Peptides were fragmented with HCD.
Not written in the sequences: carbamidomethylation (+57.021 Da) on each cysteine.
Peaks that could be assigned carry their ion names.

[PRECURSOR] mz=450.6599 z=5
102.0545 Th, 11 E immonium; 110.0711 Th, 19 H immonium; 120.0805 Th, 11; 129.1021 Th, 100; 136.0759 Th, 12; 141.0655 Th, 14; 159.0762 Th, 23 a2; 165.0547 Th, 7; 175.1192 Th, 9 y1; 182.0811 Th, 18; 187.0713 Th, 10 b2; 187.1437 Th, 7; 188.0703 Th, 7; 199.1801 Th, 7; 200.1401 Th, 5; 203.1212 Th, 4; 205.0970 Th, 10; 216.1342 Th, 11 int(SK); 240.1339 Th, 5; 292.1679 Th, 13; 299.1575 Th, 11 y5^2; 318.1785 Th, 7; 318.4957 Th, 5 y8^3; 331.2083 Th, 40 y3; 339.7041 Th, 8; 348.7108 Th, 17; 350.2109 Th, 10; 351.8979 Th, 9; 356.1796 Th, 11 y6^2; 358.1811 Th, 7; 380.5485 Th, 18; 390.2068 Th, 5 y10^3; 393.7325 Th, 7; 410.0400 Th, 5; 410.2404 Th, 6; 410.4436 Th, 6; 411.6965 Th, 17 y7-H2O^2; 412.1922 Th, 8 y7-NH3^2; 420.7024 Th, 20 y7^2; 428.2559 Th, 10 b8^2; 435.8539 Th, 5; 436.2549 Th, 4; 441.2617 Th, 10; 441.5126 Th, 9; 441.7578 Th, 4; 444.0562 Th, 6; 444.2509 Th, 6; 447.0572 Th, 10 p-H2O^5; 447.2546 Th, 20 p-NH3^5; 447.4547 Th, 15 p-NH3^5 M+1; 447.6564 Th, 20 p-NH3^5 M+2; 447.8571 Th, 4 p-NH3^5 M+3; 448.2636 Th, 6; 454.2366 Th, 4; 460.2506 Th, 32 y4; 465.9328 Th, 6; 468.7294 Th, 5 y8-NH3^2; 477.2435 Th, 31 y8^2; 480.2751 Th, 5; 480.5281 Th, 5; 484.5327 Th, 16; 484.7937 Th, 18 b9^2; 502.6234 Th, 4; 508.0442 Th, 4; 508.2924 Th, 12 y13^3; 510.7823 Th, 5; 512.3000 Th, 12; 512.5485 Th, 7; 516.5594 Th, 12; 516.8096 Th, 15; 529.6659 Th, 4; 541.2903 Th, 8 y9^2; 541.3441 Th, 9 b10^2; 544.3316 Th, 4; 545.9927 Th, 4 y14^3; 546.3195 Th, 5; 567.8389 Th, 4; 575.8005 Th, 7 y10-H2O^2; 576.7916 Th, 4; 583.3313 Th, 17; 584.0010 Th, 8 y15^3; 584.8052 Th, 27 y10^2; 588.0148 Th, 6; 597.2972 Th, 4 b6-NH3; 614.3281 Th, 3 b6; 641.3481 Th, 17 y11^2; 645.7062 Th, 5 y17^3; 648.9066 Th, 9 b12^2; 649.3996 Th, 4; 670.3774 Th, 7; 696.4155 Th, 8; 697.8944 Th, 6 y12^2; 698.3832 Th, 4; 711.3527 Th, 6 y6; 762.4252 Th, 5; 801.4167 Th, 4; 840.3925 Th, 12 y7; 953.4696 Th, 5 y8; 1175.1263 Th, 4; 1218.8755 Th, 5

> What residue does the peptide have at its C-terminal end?
Arginine, i.e. R.

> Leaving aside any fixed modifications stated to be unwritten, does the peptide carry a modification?
No, nothing to report.

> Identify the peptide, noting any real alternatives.
GEKGKNIKIISKIENHEGVR (near certain)

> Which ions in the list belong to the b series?
b2, b6, b8, b9, b10 and b12.

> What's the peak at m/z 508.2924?
Ion: y13^3. m/z: 508.2924. Corresponds to the last 13 residues (KIISKIENHEGVR), charge 3+.